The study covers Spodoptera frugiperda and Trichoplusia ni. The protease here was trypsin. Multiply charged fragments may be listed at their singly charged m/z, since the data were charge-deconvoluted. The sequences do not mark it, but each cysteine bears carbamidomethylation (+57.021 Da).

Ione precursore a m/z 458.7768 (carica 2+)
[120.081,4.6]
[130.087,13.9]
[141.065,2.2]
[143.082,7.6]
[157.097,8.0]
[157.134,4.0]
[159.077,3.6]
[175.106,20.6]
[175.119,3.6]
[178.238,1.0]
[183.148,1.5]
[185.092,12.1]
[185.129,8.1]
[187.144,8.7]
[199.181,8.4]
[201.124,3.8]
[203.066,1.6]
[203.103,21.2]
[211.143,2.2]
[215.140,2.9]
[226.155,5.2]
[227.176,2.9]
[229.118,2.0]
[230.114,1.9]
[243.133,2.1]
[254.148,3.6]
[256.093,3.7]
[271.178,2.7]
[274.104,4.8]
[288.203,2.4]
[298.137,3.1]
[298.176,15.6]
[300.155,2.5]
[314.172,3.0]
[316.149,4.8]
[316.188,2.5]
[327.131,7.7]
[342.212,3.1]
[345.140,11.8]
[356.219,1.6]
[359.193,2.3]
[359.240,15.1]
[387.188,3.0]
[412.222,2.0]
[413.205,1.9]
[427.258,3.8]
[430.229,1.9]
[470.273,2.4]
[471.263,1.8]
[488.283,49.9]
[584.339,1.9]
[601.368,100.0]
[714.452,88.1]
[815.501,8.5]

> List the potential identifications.
TTIIEALR [99%]

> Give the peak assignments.
157.13 [internal-AL-CO]; 175.11 [a2+]; 175.12 [y1+]; 185.09 [b2-H2O+]; 185.13 [internal-AL]; 187.14 [internal-TI-CO]; 199.18 [internal-II-CO]; 203.10 [b2+]; 215.14 [internal-TI]; 227.18 [internal-II]; 243.13 [internal-IE]; 271.18 [y2-NH3+]; 288.20 [y2+]; 298.18 [b3-H2O+]; 314.17 [internal-IEA]; 316.19 [b3+]; 342.21 [y3-NH3+]; 356.22 [internal-IIE]; 359.24 [y3+]; 427.26 [internal-IIEA]; 470.27 [y4-H2O+]; 471.26 [y4-NH3+]; 488.28 [y4+]; 584.34 [y5-NH3+]; 601.37 [y5+]; 714.45 [y6+]; 815.50 [y7+]